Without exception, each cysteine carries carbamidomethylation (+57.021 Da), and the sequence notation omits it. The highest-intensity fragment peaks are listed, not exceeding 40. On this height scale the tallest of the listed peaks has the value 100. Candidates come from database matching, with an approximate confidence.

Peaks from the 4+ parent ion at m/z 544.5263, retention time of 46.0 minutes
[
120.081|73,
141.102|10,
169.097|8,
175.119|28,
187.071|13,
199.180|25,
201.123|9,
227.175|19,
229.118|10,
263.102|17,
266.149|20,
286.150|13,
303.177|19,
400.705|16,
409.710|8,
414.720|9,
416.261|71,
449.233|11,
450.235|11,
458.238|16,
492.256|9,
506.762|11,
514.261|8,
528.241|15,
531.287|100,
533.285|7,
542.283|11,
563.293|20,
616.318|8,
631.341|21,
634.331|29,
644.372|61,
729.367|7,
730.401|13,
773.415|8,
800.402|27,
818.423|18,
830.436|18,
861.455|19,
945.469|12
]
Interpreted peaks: y1 (175.119) | y2 (303.177) | y3 (416.261) | y4 (531.287) | y4(2+) (266.149) | y5 (644.372) | y6 (773.415) | y7 (830.436) | y8 (945.469) | b2 (169.097) | b6 (563.293) | b7 (634.331) | b9 (818.423) | b9(2+) (409.710) | b10(2+) (458.238) | b11(2+) (506.762) | b12(2+) (542.283) | y2-NH3 (286.150) | y4-NH3 (514.261) | b7-H2O (616.318) | b9-H2O (800.402) | b9-H2O(2+) (400.705) | b10-H2O(2+) (449.233) | a2 (141.102) | internal GE (187.071) | internal LD-CO (201.123) | internal LD (229.118) | internal FD (263.102) | internal PSPPA (450.235) | internal PSGHL (492.256) | internal PPAFD (528.241) | F immonium (120.081)
Interpretation: APSGHLAPSPPAFDGELDLQR
Confidence: 99%
Elemental formula: C96H147N27O31
Precursor error: +0.2 ppm
Matched intensity: 86%
From protein: Zinc finger protein 219 (ZNF219, Q9P2Y4)
Organism: Homo sapiens
Neutral mass: 2174.076 Da
Residues the ladder does not order: A1-P2, S3-L6, P8-S9

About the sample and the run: The sample is from Homo sapiens. Peptides were produced with trypsin as the protease. Fragmentation by HCD.